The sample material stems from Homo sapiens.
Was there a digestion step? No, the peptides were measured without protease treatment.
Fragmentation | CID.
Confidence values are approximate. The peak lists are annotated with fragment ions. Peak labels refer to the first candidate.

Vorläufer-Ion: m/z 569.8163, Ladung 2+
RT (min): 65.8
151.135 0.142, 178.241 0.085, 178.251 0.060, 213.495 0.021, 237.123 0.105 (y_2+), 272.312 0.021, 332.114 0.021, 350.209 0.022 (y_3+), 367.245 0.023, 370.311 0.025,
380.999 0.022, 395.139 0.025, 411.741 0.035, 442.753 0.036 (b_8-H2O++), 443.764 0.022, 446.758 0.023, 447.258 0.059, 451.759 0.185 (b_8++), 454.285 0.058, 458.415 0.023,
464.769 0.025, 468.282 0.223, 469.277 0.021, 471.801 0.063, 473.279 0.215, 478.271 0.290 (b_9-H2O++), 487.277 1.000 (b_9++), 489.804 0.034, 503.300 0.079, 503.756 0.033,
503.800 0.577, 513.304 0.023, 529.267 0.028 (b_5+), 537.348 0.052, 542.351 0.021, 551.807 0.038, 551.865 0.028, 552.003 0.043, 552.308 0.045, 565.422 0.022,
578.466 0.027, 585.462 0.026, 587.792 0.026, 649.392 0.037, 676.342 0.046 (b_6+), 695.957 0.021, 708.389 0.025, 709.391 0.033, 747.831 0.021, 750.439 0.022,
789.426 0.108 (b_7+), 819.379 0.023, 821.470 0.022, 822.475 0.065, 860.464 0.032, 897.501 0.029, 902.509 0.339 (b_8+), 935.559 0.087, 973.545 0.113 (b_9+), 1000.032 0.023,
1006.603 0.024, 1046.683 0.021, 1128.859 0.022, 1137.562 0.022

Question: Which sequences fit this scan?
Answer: SPRSTFLLAF
Est. probability: 0.98